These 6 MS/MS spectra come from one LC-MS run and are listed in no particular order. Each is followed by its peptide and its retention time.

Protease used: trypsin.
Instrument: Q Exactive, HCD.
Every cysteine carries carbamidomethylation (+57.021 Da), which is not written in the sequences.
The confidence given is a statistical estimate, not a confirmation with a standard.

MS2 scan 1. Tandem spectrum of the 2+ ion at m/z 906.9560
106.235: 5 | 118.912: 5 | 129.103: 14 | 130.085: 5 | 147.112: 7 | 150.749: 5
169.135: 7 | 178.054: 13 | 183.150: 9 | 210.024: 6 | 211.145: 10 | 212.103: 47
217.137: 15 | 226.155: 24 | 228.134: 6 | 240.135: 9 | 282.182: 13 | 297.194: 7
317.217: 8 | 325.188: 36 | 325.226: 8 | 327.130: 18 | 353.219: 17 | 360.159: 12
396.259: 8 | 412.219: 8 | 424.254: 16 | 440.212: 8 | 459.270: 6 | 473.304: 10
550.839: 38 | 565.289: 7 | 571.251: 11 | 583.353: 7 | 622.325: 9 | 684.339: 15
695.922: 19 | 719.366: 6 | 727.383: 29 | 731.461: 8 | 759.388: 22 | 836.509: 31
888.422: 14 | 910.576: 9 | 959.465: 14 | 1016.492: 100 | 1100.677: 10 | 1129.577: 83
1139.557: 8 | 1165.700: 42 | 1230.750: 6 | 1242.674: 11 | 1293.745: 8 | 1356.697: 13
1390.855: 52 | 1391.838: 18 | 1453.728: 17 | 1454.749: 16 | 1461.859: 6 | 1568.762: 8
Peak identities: {"y4+": 459.270, "y5+": 622.325, "y6+": 759.388, "y7+": 888.422, "y8+": 959.465, "y9+": 1016.492, "y10+": 1129.577, "y10++": 565.289, "y11+": 1242.674, "y12+": 1356.697, "y13+": 1453.728, "y13++": 727.383, "y14+": 1568.762, "b3+": 360.159, "b5+": 571.251, "b6+": 684.339, "a2+": 217.137, "internal PNI": 325.188, "internal DPN": 327.130, "internal DPNI": 440.212}
Top candidate: IMDPNIIGAEHYNVAR (0.99)
Likely also present: AAPLAPKPGTPLQVGVGLK, 2+, precursor 907.55. Ions: y1+ 147.112, b3+ 240.135, y3+ 317.217, b4+ 353.219, b5+ 424.254, y5+ 473.304
RT (min): 42.7

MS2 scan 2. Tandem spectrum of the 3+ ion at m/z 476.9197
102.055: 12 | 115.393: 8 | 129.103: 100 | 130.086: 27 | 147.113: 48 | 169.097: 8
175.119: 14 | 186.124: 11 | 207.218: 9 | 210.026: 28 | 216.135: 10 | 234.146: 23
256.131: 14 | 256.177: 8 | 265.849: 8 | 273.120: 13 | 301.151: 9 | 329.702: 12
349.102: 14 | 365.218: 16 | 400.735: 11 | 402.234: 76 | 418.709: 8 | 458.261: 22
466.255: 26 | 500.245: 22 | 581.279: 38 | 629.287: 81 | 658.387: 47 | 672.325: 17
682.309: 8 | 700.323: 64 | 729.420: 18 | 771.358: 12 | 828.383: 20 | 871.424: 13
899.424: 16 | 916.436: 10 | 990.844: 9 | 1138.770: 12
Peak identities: {"y1+": 147.113, "y2+": 234.146, "y4+": 402.234, "y7+": 658.387, "y7++": 329.702, "y8+": 729.420, "y8++": 365.218, "y9++": 400.735, "b2+": 256.177, "b4+": 500.245, "b5+": 629.287, "b6+": 700.323, "b7+": 771.358, "b8+": 828.383, "b9+": 899.424, "y1-H2O+": 129.103, "y1-NH3+": 130.086, "y2-H2O+": 216.135, "b6-H2O+": 682.309, "a9+": 871.424, "internal PA": 169.097, "internal PAS": 256.131, "immonium E": 102.055}
Top candidate: VRDEEAAGAKPASK (0.99)
RT (min): 23.7

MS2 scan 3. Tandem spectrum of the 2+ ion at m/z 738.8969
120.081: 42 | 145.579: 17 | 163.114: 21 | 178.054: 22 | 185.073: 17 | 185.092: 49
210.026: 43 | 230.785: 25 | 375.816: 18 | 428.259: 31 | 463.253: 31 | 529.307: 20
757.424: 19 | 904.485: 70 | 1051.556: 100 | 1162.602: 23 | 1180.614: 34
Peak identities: {"y4+": 428.259, "y5+": 529.307, "y7+": 757.424, "y8+": 904.485, "y9+": 1051.556, "b2+": 185.092, "immonium F": 120.081}
Top candidate: SPLQFFEVTPVGR (0.99)
RT (min): 57.1

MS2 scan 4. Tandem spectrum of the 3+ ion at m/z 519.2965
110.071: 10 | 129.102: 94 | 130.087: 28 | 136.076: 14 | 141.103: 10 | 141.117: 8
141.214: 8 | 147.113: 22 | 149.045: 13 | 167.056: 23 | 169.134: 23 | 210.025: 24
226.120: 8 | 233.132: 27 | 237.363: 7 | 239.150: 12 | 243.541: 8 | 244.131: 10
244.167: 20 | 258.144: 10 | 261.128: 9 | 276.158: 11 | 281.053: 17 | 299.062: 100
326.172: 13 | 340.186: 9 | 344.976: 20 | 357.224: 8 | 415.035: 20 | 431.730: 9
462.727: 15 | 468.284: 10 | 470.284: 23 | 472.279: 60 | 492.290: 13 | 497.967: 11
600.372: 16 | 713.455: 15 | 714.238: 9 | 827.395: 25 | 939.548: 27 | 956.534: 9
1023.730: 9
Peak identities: {"y1+": 147.113, "y2+": 276.158, "y4+": 472.279, "y5+": 600.372, "y6+": 713.455, "y8+": 939.548, "y8++": 470.284, "b2+": 261.128, "y1-H2O+": 129.102, "y1-NH3+": 130.087, "y2-H2O+": 258.144, "a2+": 233.132, "prec-CH4SO+++": 497.967, "internal PVE": 326.172, "internal LPE": 340.186, "internal KLPE": 468.284}
Top candidate: M(ox)LDKLPELKPVEK (0.99)
RT (min): 36.5

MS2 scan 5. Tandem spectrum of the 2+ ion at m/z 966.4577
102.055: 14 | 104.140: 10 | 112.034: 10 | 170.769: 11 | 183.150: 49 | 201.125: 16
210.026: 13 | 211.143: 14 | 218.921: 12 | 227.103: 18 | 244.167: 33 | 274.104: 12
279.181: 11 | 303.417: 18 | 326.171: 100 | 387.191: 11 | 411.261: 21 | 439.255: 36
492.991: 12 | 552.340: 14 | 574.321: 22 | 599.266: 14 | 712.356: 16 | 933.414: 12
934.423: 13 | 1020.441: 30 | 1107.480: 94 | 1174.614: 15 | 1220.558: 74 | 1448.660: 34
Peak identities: {"y2+": 244.167, "y6+": 574.321, "y9+": 933.414, "y10+": 1020.441, "y11+": 1107.480, "y12+": 1220.558, "y14+": 1448.660, "b3+": 274.104, "b6+": 599.266, "b7+": 712.356, "internal PI-CO": 183.150, "internal LS": 201.125, "internal PI": 211.143, "internal EP": 227.103, "internal PID": 326.171, "internal PIDI": 439.255, "internal PIDIL": 552.340, "immonium E": 102.055, "y9+ 13C": 934.423}
Top candidate: SGEPIDILSSDEDGTTAPK (0.99)
RT (min): 48.1

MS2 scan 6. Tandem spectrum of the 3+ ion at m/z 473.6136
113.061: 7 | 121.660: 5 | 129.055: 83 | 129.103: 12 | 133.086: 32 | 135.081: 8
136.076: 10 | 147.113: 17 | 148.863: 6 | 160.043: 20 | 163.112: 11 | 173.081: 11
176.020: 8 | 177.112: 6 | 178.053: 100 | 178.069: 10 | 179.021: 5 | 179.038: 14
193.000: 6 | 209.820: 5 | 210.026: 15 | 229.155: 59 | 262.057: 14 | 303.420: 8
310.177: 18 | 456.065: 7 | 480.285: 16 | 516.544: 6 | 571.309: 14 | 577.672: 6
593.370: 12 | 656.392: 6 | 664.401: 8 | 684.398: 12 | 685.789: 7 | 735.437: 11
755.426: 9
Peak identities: {"y1+": 147.113, "y2+": 310.177, "y4+": 480.285, "y5+": 593.370, "y6+": 664.401, "y7+": 735.437, "b5+": 571.309, "b6+": 684.398, "b7+": 755.426, "y1-H2O+": 129.103, "immonium Y": 136.076}
Top candidate: KIVDDLAALGLYK (0.99)
RT (min): 51.4